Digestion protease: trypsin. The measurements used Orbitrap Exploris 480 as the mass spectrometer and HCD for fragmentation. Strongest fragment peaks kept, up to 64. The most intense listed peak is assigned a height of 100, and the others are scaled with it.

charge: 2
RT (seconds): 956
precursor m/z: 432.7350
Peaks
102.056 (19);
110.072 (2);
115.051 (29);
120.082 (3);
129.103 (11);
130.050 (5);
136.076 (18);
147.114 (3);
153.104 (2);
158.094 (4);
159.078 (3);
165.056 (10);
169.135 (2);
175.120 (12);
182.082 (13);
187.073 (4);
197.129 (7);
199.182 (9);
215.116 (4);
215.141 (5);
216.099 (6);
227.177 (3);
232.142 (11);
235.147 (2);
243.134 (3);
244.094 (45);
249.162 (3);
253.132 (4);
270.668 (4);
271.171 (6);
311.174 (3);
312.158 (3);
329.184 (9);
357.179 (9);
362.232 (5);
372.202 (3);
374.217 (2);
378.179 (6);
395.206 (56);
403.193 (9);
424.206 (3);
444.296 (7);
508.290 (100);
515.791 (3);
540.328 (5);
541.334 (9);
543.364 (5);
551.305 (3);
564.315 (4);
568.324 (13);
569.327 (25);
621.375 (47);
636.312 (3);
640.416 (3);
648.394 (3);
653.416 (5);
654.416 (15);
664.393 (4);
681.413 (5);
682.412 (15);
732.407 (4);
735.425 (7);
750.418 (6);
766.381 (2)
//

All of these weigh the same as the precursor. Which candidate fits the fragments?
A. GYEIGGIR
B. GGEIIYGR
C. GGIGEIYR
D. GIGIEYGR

Select B (GGEIIYGR). Matched b and y ions by option: 1 for A, 9 for B, 3 for C and 3 for D.

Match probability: 99%
Matched peaks: 102.06 imm(E), 115.05 b2, 136.08 imm(Y), 158.09 y1-NH3, 159.08 int. GE-CO, 175.12 y1, 187.07 int. GE, 199.18 int. II-CO, 215.12 y2-NH3, 215.14 int. EI-CO, 216.10 a3, 227.18 int. II, 232.14 y2, 243.13 int. EI, 244.09 b3, 329.18 a4, 357.18 b4, 378.18 y3-NH3, 395.21 y3, 508.29 y4, 621.38 y5, 732.41 y6-H2O, 750.42 y6